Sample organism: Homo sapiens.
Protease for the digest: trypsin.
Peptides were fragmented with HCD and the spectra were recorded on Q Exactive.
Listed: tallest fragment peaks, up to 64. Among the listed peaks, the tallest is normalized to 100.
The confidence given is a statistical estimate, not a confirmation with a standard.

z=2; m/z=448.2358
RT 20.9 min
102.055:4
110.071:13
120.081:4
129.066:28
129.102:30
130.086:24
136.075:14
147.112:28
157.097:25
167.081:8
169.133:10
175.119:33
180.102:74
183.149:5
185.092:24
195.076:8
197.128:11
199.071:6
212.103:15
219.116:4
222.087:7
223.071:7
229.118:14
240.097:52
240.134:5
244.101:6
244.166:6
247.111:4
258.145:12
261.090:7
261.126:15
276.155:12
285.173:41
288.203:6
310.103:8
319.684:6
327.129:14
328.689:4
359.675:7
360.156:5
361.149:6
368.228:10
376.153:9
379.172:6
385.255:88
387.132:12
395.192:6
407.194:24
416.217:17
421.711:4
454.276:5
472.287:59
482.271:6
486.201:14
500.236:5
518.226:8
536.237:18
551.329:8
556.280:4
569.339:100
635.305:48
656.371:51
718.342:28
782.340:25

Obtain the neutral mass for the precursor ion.
Using (m/z − 1.00728) × 2, the mass is 894.457 Da.

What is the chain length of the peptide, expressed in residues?
A total of 8 residues.

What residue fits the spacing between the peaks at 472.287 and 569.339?
Subtraction gives 97.052, which matches the residue mass of proline (P) (97.053).

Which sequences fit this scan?
(-17.03)-QQSPSPIR [0.99]

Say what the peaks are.
157.097 (SP-CO internal), 167.081 (SP-H2O internal), 175.119 (y1), 185.092 (SP internal), 212.103 (a2), 222.087 (b2-H2O), 223.071 (b2-NH3), 240.097 (b2), 285.173 (y5++), 288.203 (y2), 310.103 (b3-NH3), 319.684 (y6-H2O++), 327.129 (b3), 328.689 (y6++), 368.228 (y3-NH3), 385.255 (y3), 454.276 (y4-H2O), 472.287 (y4), 551.329 (y5-H2O), 569.339 (y5), 656.371 (y6)
Another precursor seems to contribute: LM(+15.99)VEMEK, charge 2, m/z 448.22; its peaks: 147.112 (y1), 261.126 (b2), 276.155 (y2), 407.194 (y3), 536.237 (y4), 635.305 (y5), 782.340 (y6)